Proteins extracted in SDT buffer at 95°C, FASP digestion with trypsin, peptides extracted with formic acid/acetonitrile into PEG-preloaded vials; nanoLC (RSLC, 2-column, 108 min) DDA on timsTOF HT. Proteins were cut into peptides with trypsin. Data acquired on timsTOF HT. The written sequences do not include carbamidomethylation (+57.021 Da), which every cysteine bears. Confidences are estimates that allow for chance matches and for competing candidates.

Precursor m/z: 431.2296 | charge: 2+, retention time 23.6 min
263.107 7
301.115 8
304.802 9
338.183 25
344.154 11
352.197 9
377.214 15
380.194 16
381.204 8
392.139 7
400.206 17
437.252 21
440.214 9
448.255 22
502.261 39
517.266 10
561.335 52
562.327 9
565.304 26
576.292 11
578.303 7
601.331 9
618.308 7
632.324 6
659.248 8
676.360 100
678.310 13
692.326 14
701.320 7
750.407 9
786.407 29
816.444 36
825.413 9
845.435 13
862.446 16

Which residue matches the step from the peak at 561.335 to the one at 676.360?
The residue matching the gap of 115.025 is aspartate (D), residue mass 115.027.

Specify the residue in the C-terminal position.
Arginine [R].

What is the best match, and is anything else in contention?
GQDLATTR (prob. 90%)

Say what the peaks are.
301.115 → b3
377.214 → y3
448.255 → y4
561.335 → y5
676.360 → y6
786.407 → y7-H2O

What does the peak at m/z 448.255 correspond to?
Peak m/z 448.255 -> y4: the last 4 residues (ATTR), charge 1+.

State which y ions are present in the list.
y3, y4, y5 and y6.

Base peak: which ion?
For m/z 676.360, the assignment is y6: the last 6 residues (DLATTR), charge 1+.

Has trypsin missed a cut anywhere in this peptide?
Zero.